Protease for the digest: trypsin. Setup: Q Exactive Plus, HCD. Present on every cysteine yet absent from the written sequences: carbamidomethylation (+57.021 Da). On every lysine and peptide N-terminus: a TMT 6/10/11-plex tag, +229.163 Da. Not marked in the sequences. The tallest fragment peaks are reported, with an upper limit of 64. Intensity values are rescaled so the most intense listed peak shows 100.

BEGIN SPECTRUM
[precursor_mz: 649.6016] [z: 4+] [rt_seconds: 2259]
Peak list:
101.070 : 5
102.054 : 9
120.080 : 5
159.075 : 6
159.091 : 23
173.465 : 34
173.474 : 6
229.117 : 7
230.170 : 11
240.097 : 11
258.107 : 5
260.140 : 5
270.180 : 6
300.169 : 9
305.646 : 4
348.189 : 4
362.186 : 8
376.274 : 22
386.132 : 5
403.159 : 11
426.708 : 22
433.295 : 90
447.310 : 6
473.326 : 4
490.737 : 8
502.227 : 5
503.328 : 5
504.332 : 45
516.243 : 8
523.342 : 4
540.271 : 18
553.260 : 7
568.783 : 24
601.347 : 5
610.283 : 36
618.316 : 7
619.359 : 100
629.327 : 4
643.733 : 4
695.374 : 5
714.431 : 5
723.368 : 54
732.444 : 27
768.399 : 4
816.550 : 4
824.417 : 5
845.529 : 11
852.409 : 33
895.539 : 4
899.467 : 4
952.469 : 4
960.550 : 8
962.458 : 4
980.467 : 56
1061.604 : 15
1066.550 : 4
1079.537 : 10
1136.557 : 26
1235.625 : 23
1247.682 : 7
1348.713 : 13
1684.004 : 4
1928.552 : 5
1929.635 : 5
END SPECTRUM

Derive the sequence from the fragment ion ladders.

Precursor: m/z 649.6016; charge: 4+; neutral mass: 2594.377 Da.

Starting from water plus a proton (19.018), the y series reads from the C-terminus:
y1 376.274: +357.256 = K(+229.16)
y2 433.295: +57.021 = G
y3 504.332: +71.037 = A
y4 619.359: +115.027 = D
y5 732.444: +113.085 = L/I
y6 845.529: +113.085 = L/I
y7 960.550: +115.021 = D
y8 1061.604: +101.054 = T
y9 1247.682: +186.078 = W
From the final y ion to the full peptide (MH+): 1347.70 = unidentified residues

b ladder (N-terminus first), start = proton (1.007):
b2 553.260: +552.253 = a gap (could be C(+57.02) + Y, after taking off the terminal +229.16, in either order)
b3 610.283: +57.023 = G
b4 723.368: +113.085 = L/I
b5 852.409: +129.041 = E
b6 980.467: +128.058 = Q
b7 1079.537: +99.070 = V
b8 1136.557: +57.020 = G
b9 1235.625: +99.068 = V
b10 1348.713: +113.088 = L/I

Partial sequence: [552.253 Da]GLEQVGVLWTDLLDAGK. Mass does not tell L from I, so L stands for either.

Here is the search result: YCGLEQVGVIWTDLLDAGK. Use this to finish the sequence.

552.253: [TMT6plex]-YC[Carbamidomethyl], 552.257 by calculation
Total: 2594.382 Da calculated, 2594.377 Da from the precursor.

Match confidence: 99%
Interpreted peaks: 376.274 (y1 +K), 433.295 (y2 +G), 504.332 (y3 +A), 619.359 (y4 +D), 732.444 (y5 +L), 845.529 (y6 +L), 960.550 (y7 +D), 1061.604 (y8 +T), 1247.682 (y9 +W), 553.260 (b2 +YC), 610.283 (b3 +G), 723.368 (b4 +L), 852.409 (b5 +E), 980.467 (b6 +Q), 1079.537 (b7 +V), 1136.557 (b8 +G), 1235.625 (b9 +V), 1348.713 (b10 +I), 601.347 (y4-18), 714.431 (y5-18), 962.458 (b6-18), 695.374 (a4), 824.417 (a5), 952.469 (a6), 229.117 (internal-DL), 240.097 (internal-EQ-18), 258.107 (internal-EQ), 270.180 (internal-GVI), 300.169 (internal-IW), 403.159 (internal-WTD), 516.243 (internal-IWTD), 101.070 (immonium Q), 102.054 (immonium E), 159.091 (immonium W), 230.170 (tag ion)